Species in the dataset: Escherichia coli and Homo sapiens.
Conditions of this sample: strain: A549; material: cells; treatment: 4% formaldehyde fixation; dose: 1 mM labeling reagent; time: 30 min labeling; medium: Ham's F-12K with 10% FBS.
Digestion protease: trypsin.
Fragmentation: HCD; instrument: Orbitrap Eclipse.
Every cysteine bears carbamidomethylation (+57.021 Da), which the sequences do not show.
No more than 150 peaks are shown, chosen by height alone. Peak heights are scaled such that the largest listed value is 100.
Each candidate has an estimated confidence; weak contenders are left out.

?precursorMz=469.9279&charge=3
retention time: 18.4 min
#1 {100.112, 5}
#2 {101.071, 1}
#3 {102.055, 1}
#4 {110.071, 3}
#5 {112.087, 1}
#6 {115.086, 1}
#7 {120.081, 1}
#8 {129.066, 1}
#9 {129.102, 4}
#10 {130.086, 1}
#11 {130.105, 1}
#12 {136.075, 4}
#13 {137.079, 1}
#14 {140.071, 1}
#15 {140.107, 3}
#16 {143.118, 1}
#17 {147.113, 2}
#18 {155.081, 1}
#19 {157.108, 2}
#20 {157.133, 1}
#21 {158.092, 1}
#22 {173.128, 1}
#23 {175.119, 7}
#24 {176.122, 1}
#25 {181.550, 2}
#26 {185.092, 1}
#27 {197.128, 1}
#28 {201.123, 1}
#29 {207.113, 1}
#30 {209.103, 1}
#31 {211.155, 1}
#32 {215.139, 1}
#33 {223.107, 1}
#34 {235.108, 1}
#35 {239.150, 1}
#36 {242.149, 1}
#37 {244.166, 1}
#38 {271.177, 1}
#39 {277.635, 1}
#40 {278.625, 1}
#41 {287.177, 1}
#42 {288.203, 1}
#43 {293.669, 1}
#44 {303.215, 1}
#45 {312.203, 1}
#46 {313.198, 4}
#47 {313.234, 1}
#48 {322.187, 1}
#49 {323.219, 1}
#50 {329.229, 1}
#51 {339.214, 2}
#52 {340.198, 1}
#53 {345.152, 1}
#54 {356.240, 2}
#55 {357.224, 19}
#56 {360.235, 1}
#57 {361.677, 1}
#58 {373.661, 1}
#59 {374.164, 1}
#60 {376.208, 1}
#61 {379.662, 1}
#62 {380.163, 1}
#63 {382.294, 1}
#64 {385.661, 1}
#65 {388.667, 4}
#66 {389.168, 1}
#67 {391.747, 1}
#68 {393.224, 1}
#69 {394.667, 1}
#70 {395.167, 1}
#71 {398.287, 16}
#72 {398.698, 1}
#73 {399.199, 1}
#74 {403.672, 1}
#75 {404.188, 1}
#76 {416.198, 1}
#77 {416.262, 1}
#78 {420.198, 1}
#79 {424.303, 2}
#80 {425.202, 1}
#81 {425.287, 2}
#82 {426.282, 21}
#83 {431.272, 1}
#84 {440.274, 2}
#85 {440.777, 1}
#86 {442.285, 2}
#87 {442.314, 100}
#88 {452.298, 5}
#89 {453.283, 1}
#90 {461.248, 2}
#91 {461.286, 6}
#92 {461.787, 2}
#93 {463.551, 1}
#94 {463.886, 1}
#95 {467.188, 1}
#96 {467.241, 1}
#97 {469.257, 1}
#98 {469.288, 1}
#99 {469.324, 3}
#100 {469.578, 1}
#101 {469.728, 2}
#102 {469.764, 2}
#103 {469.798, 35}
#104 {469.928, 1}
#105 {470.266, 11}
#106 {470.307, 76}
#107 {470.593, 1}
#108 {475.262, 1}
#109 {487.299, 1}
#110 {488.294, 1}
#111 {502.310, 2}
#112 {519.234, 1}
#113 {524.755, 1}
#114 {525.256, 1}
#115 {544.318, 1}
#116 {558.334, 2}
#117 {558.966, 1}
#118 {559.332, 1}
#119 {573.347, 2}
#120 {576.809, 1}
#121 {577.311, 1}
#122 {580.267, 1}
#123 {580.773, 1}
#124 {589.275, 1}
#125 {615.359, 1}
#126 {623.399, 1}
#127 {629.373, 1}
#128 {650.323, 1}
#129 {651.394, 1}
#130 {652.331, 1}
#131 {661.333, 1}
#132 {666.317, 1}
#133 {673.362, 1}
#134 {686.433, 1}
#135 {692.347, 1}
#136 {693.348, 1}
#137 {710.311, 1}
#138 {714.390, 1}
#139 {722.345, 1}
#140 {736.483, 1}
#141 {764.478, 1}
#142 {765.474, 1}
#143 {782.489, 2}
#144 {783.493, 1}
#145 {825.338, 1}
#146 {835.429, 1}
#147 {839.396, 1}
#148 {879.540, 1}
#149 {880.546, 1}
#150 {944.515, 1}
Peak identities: 175.12 (y1), 110.07 (imm(H)), 157.11 (y1-H2O), 573.35 (y5), 502.31 (y4), 112.09 (imm(R-NH3)), 722.35 (b6), 576.81 (y10^2+), 469.93 (prec^3+), 102.06 (imm(E)), 431.27 (y3), 158.09 (y1-NH3), 176.12 (y1 isotope), 287.18 (y5^2+), 101.07 (imm(Q)), 393.22 (b3), 944.52 (y8), 686.43 (y6), 577.31 (y10^2+ isotope), 835.43 (b7), 361.68 (b6^2+), 303.22 (y2)
Top candidate: AK[+56.0262]HAEELAAQKR (speculative, 35%)